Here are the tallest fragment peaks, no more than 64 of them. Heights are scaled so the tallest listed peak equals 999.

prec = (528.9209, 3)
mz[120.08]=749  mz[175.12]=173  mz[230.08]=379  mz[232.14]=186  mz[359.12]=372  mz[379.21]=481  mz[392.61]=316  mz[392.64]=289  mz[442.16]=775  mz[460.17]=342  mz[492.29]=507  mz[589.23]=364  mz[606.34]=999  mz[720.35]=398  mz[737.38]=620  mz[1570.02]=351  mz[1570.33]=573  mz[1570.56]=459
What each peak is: F immonium at 120.08, y1 at 175.12, b2 at 230.08, y2 at 232.14, b3 at 359.12, y3 at 379.21, b4-H2O at 442.16, b4 at 460.17, y4 at 492.29, b5-H2O at 589.23, y5 at 606.34, y6-NH3 at 720.35, y6 at 737.38
Potential peptides:
- (+57.02)-DGETFQLMNLFGR: 75%
- something else: 25%
Precursor neutral mass: 1583.741 Da

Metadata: The sample was sourced from Rattus norvegicus. Recorded for this sample: method: nanoLC-MS/MS, data-dependent acquisition, label-free. Protease used: trypsin.